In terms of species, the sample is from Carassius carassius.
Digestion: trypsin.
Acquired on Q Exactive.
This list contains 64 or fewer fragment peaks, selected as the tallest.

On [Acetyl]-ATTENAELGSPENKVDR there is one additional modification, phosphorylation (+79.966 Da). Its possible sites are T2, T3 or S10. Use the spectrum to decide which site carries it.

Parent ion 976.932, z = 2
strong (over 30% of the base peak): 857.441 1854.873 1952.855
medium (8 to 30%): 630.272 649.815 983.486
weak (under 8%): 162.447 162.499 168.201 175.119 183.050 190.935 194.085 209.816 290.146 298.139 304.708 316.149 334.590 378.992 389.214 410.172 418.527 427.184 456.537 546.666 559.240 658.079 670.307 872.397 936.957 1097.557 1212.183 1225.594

When tested against b5 at 559.240, b6 at 630.272 and b8 at 872.397, the placement at S10 holds and the placement at T3 does not. On the basis of b5 at 559.240, b6 at 630.272 and b8 at 872.397, the site that fits is S10, not T2. The modification lies on S10, hence [Acetyl]-ATTENAELGS[Phospho]PENKVDR.

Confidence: 99%
Assigned peaks: 1952.855 prec; 857.441 y7; 983.486 y9-H3PO4; 630.272 b6; 1225.594 y11-H3PO4; 298.139 b3-H2O; 427.184 b4-H2O; 559.240 b5; 872.397 b8; 175.119 y1; 316.149 b3; 389.214 y3; 290.146 y2